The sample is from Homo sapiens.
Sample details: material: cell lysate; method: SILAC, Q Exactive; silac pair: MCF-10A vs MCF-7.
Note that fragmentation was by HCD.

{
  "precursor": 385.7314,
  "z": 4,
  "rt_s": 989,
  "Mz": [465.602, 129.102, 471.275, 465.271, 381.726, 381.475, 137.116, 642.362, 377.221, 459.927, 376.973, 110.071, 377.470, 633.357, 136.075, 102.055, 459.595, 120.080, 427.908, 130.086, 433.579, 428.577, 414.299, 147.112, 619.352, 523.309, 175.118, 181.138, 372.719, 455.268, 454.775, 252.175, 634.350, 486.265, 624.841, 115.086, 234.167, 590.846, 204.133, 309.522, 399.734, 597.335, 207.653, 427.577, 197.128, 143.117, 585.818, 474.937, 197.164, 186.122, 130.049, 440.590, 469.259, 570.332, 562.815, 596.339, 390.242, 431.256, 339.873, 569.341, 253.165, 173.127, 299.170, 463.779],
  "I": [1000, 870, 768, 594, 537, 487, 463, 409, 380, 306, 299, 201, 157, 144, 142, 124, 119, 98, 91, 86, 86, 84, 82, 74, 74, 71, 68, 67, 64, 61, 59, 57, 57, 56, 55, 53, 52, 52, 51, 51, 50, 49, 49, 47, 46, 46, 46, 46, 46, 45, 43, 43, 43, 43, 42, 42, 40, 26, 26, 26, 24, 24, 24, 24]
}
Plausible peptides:
#1 KIRSEFKRKYGK: confident, 98%
Formula: C70H118N22O17 | Calculated mass: 1538.9045 Da | Backbone bonds with an ion: 7 of 11 | Neutral mass: 1538.896 Da
What each peak is: immonium E 102.055, immonium F 120.080, y1-18 129.102, y1-17 130.086, immonium Y 136.075, y1 147.112, y2-18 186.122, y2 204.133, b5-17^2 299.170, y7^3 309.522, precursor-17^4 381.475, precursor-17^4+i 381.726, y6^2 390.242, y10^3 433.579, y7-17^2 455.268, y7^2 463.779, b11^3 465.271, b11^3+i 465.602, y11^3 471.275, int. IRSE 486.265, b8^2 523.309, y9-18^2 562.815, b5-17 597.335